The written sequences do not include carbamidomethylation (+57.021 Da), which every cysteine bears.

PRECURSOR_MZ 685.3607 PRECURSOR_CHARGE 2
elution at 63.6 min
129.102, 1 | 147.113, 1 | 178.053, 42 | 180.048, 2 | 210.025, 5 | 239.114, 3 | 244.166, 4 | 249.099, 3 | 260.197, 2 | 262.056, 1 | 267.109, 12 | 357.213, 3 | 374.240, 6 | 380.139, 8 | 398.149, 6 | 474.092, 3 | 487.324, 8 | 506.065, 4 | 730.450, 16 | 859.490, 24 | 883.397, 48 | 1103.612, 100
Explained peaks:
147.113,y1 +K
260.197,y2 +L
374.240,y3 +N
487.324,y4 +I
730.450,y7 +SGV
859.490,y8 +E
1103.612,y10 +MI
267.109,b2 +HE
398.149,b3 +M
883.397,b8
129.102,y1-H2O
357.213,y3-NH3
249.099,b2-H2O
380.139,b3-H2O
239.114,a2
Best candidate: HEMIESGVINLK
P(correct): 99%
PTMs: none | Chemical formula: C59H100N16O19S | Precursor error: -0.2 ppm | Share of listed intensity explained: 80% | Cleavages seen: 8 of 11 | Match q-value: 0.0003 | From protein: ATP synthase F(1) complex subunit beta, mitochondrial (ATP5F1B, P06576) | Residues the ladder does not order: H1-E2, S6-V8

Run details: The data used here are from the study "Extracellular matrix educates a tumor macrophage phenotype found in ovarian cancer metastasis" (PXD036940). Sampled organism(s): Homo sapiens. The sample: clinical group: ovarian cancer metastasis; extract: ECM enrichment, urea solubilization, trypsin digest. The proteins were cleaved with trypsin. The instrument used was Q Exactive.